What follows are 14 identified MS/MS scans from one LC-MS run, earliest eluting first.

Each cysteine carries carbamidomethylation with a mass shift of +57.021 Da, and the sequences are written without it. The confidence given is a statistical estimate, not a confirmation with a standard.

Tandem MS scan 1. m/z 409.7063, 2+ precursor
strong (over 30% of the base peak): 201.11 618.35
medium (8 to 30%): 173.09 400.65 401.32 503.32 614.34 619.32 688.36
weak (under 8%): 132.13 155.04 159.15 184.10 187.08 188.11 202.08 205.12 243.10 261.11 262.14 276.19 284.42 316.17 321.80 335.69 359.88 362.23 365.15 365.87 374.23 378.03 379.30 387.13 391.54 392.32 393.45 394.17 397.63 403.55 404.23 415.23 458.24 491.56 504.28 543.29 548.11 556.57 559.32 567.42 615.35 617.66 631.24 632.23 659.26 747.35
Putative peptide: AEDVKAW [near certain, 99%]
Bond coverage: 5 of 6
Protein match: Sulfhydryl oxidase 1 (QSOX1, O00391)
Taxon: Homo sapiens
Annotation: 173.09 is a2 | 187.08 is y1-H2O | 188.11 is y1-NH3 | 201.11 is b2 | 205.12 is y1 | 276.19 is y2 | 316.17 is b3 | 400.65 is precursor-H2O++ | 404.23 is y3 | 503.32 is y4 | 504.28 is y4 isotope | 614.34 is b6 | 615.35 is b6 isotope | 618.35 is y5 | 619.32 is y5 isotope

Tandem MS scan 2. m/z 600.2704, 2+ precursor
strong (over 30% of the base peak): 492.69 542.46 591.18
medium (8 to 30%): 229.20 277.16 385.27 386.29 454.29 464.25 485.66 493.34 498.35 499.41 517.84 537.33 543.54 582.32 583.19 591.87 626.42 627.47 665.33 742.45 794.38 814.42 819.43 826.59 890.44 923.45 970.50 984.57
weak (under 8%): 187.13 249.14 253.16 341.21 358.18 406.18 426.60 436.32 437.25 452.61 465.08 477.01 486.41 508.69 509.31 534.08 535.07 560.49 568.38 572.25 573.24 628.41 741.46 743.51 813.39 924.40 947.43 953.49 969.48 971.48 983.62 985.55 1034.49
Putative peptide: FEEEQRAGSF [near certain, 99%]
Bond coverage: 7 of 9
Protein match: Protocadherin Fat 4 (FAT4, Q6V0I7)
Taxon: Homo sapiens
Annotation: 249.14 is a2 | 253.16 is y2 | 277.16 is b2 | 406.18 is b3 | 517.84 is b9++ or y9-H2O++ | 537.33 is y5 | 591.18 is precursor-H2O++ | 665.33 is y6 | 794.38 is y7 | 819.43 is b6 | 890.44 is b7 | 923.45 is y8 | 924.40 is y8 isotope | 947.43 is b8

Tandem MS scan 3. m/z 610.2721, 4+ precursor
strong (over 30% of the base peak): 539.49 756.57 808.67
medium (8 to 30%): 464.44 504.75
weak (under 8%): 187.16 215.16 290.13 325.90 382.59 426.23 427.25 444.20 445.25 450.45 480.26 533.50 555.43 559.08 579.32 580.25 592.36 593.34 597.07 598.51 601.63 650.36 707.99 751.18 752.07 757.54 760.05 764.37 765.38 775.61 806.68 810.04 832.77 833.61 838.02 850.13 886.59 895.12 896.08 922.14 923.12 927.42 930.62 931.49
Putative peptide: HGGDLVANYPYDETRSGSAHEY [very likely, 90%]
Bond coverage: 5 of 21
Protein match: Carboxypeptidase E (CPE, P16870)
Taxon: Homo sapiens
Annotation: 464.44 is b9++ | 480.26 is b5 | 559.08 is y14+++ | 579.32 is b6 | 580.25 is b6 isotope | 597.07 is y15+++ | 756.57 is y13++ | 764.37 is b8 | 765.38 is b8 isotope | 838.02 is y14++ | 895.12 is y15++ | 930.62 is y16++

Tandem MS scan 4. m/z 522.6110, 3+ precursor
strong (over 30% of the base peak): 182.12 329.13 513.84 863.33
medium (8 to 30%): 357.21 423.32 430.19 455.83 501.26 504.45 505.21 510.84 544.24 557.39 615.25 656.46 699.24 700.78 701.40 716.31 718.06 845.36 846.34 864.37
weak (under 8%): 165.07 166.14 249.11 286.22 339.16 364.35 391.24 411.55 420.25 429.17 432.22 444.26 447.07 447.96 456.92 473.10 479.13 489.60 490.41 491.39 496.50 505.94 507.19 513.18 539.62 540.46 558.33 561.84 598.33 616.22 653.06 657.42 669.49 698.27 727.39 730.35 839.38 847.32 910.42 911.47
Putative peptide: LEHSDEQAVIKSPL [very likely, 90%]
Bond coverage: 5 of 13
Protein match: Interferon alpha/beta receptor 2 (IFNAR2, P48551)
Taxon: Homo sapiens
Annotation: 329.13 is y6++ | 364.35 is y7++ | 444.26 is y4 | 455.83 is b8++ | 505.21 is b9++ | 557.39 is y5 | 558.33 is y5 isotope | 561.84 is b10++ | 656.46 is y6 | 657.42 is y6 isotope | 669.49 is b12++ | 718.06 is b13++ or y13-H2O++ | 839.38 is b7 | 910.42 is b8 | 911.47 is b8 isotope

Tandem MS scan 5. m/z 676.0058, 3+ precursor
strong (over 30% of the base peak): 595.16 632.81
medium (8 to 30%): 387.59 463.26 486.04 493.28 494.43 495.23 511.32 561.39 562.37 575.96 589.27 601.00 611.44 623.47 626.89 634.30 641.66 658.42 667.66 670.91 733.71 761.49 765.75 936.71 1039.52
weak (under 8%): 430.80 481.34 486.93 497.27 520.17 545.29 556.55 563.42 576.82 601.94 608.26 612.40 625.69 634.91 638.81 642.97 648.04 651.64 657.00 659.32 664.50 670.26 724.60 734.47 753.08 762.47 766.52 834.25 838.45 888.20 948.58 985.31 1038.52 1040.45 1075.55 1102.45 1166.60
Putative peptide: RAVPHPDSQPDTIDHDLL [near certain, 99%]
Bond coverage: 7 of 17
Protein match: Complement factor D (CFD, P00746)
Taxon: Homo sapiens
Annotation: 387.59 is b7++ | 495.23 is b9++ | 497.27 is y4 | 561.39 is b5 | 601.00 is b11++ | 658.42 is b6 | 659.32 is b6 isotope | 733.71 is y13++ | 765.75 is b14++ | 1038.52 is y9 | 1166.60 is y10

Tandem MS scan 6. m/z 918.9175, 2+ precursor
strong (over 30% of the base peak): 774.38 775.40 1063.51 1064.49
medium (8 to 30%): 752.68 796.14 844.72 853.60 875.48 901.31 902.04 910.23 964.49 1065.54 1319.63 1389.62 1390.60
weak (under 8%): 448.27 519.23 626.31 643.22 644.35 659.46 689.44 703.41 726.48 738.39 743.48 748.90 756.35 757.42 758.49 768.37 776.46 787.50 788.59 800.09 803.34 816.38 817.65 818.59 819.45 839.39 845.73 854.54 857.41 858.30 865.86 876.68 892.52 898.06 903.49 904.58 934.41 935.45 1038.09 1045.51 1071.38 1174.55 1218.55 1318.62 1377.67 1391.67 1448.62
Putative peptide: FLEASDRDEPGTANSDL [near certain, 99%]
Bond coverage: 9 of 16
Protein match: Cadherin-16 (CDH16, O75309)
Taxon: Homo sapiens
Annotation: 448.27 is y4 | 519.23 is y5 | 752.68 is b14++ | 756.35 is y8-H2O | 757.42 is y8-NH3 | 758.49 is y8-NH3 isotope | 774.38 is y8 | 775.40 is y8 isotope | 796.14 is b15++ | 819.45 is b7 | 853.60 is b16++ | 903.49 is y9 | 904.58 is y9 isotope | 910.23 is precursor-H2O++ | 934.41 is b8 | 935.45 is b8 isotope | 1045.51 is b9-H2O | 1063.51 is b9 | 1064.49 is b9 isotope | 1174.55 is y11 | 1318.62 is b12 | 1389.62 is b13 | 1390.60 is b13 isotope

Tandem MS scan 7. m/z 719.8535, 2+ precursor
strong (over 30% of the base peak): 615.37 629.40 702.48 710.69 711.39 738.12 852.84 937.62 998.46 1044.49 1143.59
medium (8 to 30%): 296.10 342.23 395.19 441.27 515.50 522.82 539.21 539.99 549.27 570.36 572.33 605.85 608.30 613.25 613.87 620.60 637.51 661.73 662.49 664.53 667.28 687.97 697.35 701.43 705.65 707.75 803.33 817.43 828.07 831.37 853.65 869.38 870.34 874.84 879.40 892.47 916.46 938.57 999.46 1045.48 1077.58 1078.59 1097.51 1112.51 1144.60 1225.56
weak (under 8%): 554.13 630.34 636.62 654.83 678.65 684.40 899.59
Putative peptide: DLLVENM(+15.99)GRVNY [near certain, 99%]
Bond coverage: 10 of 11
Protein match: Beta-galactosidase (GLB1, P16278)
Taxon: Homo sapiens
Annotation: 296.10 is y2 | 342.23 is b3 | 395.19 is y3 | 441.27 is b4 | 549.27 is y9++ | 570.36 is b5 | 605.85 is y10++ | 608.30 is y5 | 629.40 is b11++ | 662.49 is y11++ | 667.28 is b6-NH3 | 684.40 is b6 | 710.69 is precursor-H2O++ | 831.37 is b7 | 869.38 is y7 | 870.34 is y7 isotope | 998.46 is y8 | 999.46 is y8 isotope | 1044.49 is b9 | 1045.48 is b9 isotope | 1097.51 is y9 | 1143.59 is b10 | 1144.60 is b10 isotope

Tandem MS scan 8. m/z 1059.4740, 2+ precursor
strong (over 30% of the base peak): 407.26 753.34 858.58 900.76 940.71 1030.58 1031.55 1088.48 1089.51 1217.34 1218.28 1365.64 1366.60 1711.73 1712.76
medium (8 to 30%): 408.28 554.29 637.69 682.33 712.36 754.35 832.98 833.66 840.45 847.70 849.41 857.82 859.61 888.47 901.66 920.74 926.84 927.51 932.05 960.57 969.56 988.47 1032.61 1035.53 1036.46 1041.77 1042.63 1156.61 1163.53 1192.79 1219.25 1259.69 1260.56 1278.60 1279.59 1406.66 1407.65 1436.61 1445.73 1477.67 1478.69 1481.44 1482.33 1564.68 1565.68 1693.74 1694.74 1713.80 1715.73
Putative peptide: AVCHVDAPGQQDGAASFPAGY [near certain, 99%]
Bond coverage: 10 of 20
Protein match: Protein NDRG1 (NDRG1, Q92597)
Taxon: Homo sapiens
Annotation: 407.26 is y4 | 408.28 is y4 isotope | 554.29 is y5 | 682.33 is b6 | 712.36 is y7 | 753.34 is b7 | 754.35 is b7 isotope | 840.45 is y9 | 940.71 is b19++ | 1035.53 is b10 | 1036.46 is b10 isotope | 1163.53 is b11 | 1278.60 is b12 | 1279.59 is b12 isotope | 1365.64 is y14 | 1366.60 is y14 isotope | 1406.66 is b14 | 1407.65 is b14 isotope | 1436.61 is y15 | 1477.67 is b15 | 1478.69 is b15 isotope | 1564.68 is b16 | 1565.68 is b16 isotope | 1693.74 is b17-H2O | 1694.74 is b17-NH3 | 1711.73 is b17

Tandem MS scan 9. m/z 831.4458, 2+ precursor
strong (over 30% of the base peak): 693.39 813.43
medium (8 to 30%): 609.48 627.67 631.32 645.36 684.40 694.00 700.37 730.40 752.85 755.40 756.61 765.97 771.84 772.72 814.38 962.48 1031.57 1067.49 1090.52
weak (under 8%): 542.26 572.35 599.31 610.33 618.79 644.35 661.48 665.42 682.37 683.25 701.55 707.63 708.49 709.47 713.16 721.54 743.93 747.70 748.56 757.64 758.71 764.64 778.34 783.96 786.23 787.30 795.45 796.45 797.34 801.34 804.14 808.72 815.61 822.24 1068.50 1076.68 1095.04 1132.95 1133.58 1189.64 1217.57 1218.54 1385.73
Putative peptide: YIPVVKPSM(+15.99)PETTAL [near certain, 99%]
Bond coverage: 8 of 14
Protein match: Glycerol kinase (GK, P32189)
Taxon: Homo sapiens
Annotation: 572.35 is b5 | 631.32 is y6 | 682.37 is b6-H2O | 684.40 is y13-H2O++ | 693.39 is y13++ | 700.37 is b6 | 701.55 is b6 isotope | 730.40 is b13++ | 765.97 is b14++ | 778.34 is y7 | 962.48 is y9 | 1031.57 is b9 | 1090.52 is y10 | 1189.64 is y11 | 1385.73 is y13

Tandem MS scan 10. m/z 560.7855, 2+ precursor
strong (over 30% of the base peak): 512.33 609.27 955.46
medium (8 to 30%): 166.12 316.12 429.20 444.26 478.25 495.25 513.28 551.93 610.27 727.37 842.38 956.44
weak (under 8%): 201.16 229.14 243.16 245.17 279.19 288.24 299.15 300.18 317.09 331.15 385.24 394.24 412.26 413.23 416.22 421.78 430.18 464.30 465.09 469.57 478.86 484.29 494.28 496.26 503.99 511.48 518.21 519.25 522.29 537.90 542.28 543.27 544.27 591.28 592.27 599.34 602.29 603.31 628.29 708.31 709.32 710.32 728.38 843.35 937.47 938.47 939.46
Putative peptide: NQGLVSQDLF [near certain, 99%]
Bond coverage: 6 of 9
Annotation: 166.12 is y1 | 394.24 is y3 | 413.23 is b4 | 484.29 is a5 | 495.25 is b5-NH3 | 496.26 is b5-NH3 isotope | 512.33 is b5 | 513.28 is b5 isotope | 522.29 is y4 | 551.93 is precursor-H2O++ | 591.28 is y5-H2O | 599.34 is b6 | 609.27 is y5 | 610.27 is y5 isotope | 708.31 is y6 | 727.37 is b7 | 728.38 is b7 isotope | 842.38 is b8 | 843.35 is b8 isotope | 938.47 is b9-NH3 | 939.46 is b9-NH3 isotope | 955.46 is b9 | 956.44 is b9 isotope

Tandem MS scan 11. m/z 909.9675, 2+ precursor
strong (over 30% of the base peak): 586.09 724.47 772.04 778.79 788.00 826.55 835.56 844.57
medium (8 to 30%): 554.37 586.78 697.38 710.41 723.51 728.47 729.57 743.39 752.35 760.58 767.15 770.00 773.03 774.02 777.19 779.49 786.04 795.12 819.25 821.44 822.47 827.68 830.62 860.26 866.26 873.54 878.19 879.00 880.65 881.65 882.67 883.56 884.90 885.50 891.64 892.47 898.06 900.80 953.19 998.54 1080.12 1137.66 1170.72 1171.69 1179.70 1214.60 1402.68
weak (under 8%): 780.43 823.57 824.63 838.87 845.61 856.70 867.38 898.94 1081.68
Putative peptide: TQRPVDTTVTDGMTAIL [near certain, 99%]
Bond coverage: 6 of 16
Protein match: Protein sidekick-1 (SDK1, Q7Z5N4)
Taxon: Homo sapiens
Annotation: 554.37 is a5 | 697.38 is b6 | 788.00 is b15++ | 821.44 is y8 | 822.47 is y8 isotope | 844.57 is b16++ | 998.54 is b9 | 1081.68 is b10-H2O | 1214.60 is b11 | 1402.68 is b13

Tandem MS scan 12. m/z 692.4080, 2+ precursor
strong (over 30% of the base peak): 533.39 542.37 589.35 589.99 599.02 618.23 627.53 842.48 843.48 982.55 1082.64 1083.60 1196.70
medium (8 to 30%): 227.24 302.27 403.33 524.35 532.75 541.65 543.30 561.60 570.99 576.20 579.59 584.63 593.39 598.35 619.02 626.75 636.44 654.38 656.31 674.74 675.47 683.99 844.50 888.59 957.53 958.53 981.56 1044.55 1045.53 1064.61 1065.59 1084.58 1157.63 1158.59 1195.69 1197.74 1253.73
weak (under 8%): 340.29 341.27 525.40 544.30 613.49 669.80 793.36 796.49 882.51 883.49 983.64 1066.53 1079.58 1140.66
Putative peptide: LLLSDPDKVTIGL [near certain, 99%]
Bond coverage: 8 of 12
Protein match: Inter-alpha-trypsin inhibitor heavy chain H4 (ITIH4, Q14624)
Taxon: Homo sapiens
Annotation: 227.24 is b2 | 302.27 is y3 | 340.29 is b3 | 403.33 is y4 | 524.35 is b5-H2O | 542.37 is b5 | 543.30 is b5 isotope | 579.59 is y11++ | 598.35 is b11++ | 613.49 is y6-NH3 | 842.48 is y8 | 882.51 is b8 | 957.53 is y9 | 981.56 is b9 | 1044.55 is y10 | 1064.61 is b10-H2O | 1065.59 is b10-NH3 | 1066.53 is b10-NH3 isotope | 1082.64 is b10 | 1140.66 is y11-NH3 | 1157.63 is y11 | 1195.69 is b11 | 1253.73 is y12-NH3

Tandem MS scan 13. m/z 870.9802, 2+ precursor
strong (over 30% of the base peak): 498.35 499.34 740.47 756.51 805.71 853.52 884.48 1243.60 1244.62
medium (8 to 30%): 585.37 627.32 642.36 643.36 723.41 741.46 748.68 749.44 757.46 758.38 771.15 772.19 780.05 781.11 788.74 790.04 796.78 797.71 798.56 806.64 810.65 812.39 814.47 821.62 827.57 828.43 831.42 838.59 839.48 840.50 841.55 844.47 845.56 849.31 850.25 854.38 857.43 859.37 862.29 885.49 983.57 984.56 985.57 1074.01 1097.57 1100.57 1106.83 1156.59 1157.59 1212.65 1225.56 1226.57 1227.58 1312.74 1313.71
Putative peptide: EVSITDLVQNGSPRLL [near certain, 99%]
Bond coverage: 8 of 15
Protein match: Protocadherin-1 (PCDH1, Q08174)
Taxon: Homo sapiens
Annotation: 498.35 is y4 | 499.34 is y4 isotope | 585.37 is y5 | 627.32 is b6-H2O | 642.36 is y6 | 740.47 is b7-H2O | 741.46 is b7-H2O isotope | 756.51 is y7 | 758.38 is b7 | 805.71 is b15++ | 839.48 is b8-H2O | 840.50 is b8-H2O isotope | 857.43 is b8 | 884.48 is y8 | 885.49 is y8 isotope | 983.57 is y9 | 984.56 is y9 isotope | 1156.59 is b11 | 1225.56 is b12-H2O | 1226.57 is b12-NH3 | 1227.58 is b12-NH3 isotope | 1243.60 is b12 | 1312.74 is y12

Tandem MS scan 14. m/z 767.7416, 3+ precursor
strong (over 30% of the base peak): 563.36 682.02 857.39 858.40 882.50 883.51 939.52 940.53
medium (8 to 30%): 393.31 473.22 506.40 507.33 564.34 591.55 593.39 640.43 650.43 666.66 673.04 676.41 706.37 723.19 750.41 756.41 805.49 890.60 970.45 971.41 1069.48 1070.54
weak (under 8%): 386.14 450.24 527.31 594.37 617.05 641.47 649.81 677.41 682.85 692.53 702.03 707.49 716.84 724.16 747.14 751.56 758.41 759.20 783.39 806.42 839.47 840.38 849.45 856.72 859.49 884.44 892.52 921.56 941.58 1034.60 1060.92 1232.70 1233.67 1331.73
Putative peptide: AAVVDALELGPPVVISPSLSGM(+15.99)Y [very likely, 90%]
Bond coverage: 9 of 22
Protein match: Putative protein-lysine deacylase ABHD14B (ABHD14B, Q96IU4)
Taxon: Homo sapiens
Annotation: 386.14 is y3 | 473.22 is y4 | 527.31 is b6 | 617.05 is b13++ | 640.43 is b7 | 641.47 is b7 isotope | 666.66 is b14++ | 723.19 is b15++ | 849.45 is b18-H2O++ | 857.39 is y8 | 858.40 is y8 isotope | 882.50 is b9 | 883.51 is b9 isotope | 921.56 is b10-H2O | 939.52 is b10 | 940.53 is b10 isotope | 970.45 is y9 | 971.41 is y9 isotope | 1069.48 is y10 | 1070.54 is y10 isotope | 1232.70 is b13 | 1233.67 is b13 isotope | 1331.73 is b14

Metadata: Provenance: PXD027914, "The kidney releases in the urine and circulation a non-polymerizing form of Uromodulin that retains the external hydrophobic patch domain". Taxonomy: Homo sapiens. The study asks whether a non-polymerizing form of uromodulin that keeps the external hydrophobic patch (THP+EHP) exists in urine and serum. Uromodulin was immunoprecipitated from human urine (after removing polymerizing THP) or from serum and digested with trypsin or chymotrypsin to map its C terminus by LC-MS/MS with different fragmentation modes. Experimental condition: method: Orbitrap Fusion Lumos, chymotrypsin digest, CID. Enzymatic digestion was performed using chymotrypsin. Fragmented by CID. Fragment masses are of low resolution, good to about 0.5 m/z.